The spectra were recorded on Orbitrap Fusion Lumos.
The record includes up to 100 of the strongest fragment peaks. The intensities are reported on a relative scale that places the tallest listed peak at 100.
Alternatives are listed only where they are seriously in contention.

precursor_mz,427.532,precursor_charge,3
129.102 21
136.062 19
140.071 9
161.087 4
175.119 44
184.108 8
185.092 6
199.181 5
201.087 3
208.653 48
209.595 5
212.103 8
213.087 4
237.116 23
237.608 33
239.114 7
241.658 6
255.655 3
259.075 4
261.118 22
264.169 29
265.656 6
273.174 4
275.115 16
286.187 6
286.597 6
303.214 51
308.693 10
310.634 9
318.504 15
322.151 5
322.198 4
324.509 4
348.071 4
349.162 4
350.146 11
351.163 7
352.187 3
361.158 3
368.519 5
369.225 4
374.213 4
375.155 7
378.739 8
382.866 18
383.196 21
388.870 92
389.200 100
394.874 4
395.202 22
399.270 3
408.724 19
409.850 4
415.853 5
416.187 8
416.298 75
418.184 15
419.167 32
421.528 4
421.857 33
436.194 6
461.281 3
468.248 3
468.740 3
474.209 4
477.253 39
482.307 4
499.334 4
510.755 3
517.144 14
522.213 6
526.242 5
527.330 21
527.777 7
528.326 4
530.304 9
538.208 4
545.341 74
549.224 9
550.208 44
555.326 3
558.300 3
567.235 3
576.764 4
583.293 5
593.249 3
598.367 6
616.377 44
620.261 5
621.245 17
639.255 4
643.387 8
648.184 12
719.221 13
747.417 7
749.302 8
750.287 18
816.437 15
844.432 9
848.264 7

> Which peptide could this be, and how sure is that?
QTHS(ph)MAELKR
Confidence: almost certain, 99%

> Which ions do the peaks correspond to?
175.119 [y1] | 201.087 [int(AE)] | 208.653 [y3^2] | 212.103 [b2-H2O] | 213.087 [b2-NH3] | 239.114 [int(TH)] | 259.075 [b4-NH3^2] | 264.169 [y4-H2O^2] | 273.174 [y4^2] | 286.187 [y2-NH3] | 303.214 [y2] | 308.693 [y5^2] | 349.162 [b3-H2O] | 350.146 [b3-NH3] | 351.163 [y8^3] | 374.213 [y6^2] | 394.874 [precursor-H3PO4^3] | 399.270 [y3-NH3] | 408.724 [y7-H3PO4^2] | 416.298 [y3] | 421.528 [precursor-H2O^3] | 421.857 [precursor-NH3^3] | 436.194 [b4-H3PO4] | 477.253 [y8-H3PO4^2] | 517.144 [b4-NH3] | 526.242 [y8^2] | 527.330 [y4-H2O] | 527.777 [y9-H3PO4^2] | 528.326 [y4-H2O isotope] | 545.341 [y4] | 567.235 [b5-H3PO4] | 576.764 [y9^2] | 598.367 [y5-H2O] | 616.377 [y5] | 648.184 [b5-NH3] | 719.221 [b6-NH3] | 747.417 [y6] | 816.437 [y7-H3PO4] | 848.264 [b7-NH3]